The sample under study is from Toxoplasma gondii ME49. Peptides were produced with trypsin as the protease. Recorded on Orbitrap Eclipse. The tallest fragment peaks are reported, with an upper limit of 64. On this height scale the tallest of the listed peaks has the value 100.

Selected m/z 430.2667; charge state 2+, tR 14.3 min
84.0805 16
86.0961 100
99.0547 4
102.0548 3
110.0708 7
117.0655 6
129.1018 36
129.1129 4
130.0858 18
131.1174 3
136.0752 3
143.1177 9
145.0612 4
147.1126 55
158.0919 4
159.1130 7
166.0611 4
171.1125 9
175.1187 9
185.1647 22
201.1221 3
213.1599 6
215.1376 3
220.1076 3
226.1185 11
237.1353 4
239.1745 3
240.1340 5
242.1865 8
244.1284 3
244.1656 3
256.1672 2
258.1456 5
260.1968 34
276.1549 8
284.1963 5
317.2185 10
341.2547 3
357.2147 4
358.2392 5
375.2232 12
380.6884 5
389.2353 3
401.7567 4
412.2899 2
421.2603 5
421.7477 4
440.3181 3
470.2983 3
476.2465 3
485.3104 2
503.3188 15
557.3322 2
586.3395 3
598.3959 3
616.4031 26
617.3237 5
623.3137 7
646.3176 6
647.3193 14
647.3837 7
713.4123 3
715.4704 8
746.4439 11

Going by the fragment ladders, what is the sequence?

With m/z 430.2667 and charge 2+, the precursor has a neutral mass of 858.519 Da.

The y ions, taken from the C-terminus, build up from water plus a proton (19.018):
y1 147.1126: +128.0948 = K
y2 276.1549: +129.0423 = E
y3 375.2232: +99.0683 = V
y4 503.3188: +128.0956 = K
y5 616.4031: +113.0843 = L/I
y6 715.4704: +99.0673 = V
Going from the last y ion to the whole peptide (MH+): 144.06 = a gap that may be G + S (this step gives no order)

b ions: N-terminus first, starting mass one proton (1.007):
b2 145.0612: +144.0539 = a gap that may be G + S (this step gives no order)
b3 244.1284: +99.0672 = V
b4 357.2147: +113.0863 = L/I
b5 485.3104: +128.0957 = K
b7 713.4123: +228.1019 = a gap that may be D + L/I, or E + V, or M + P, or N + N (this step gives no order)
What remains between the final b ion and the whole peptide (MH+, less water)? 128.10 = K

Putting the steps together: [144.0539 Da]VLKVEK. This is not a full sequence. Each L may be isoleucine.

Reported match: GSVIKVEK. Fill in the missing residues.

GS weighs 144.053, for the gap of 144.0539.
Its calculated mass is 858.517 Da, and the precursor gives 858.519.

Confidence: 99%
Fragment ions: y1 (147.11), y2 (276.15), y3 (375.22), y4 (503.32), y5 (616.40), y6 (715.47), y6^2 (358.24), y7^2 (401.76), b2 (145.06), b3 (244.13), b4 (357.21), b5 (485.31), b7 (713.41), y1-18 (129.10), y1-17 (130.09), y2-18 (258.15), y5-18 (598.40), b3-18 (226.12), a2 (117.07), precursor-18^2 (421.26), precursor-17^2 (421.75), int. VI-28 (185.16), int. VI (213.16), int. IK (242.19), int. VIK (341.25), int. IKVE (470.30), imm(K-17) (84.08), imm(L/I) (86.10), imm(E) (102.05)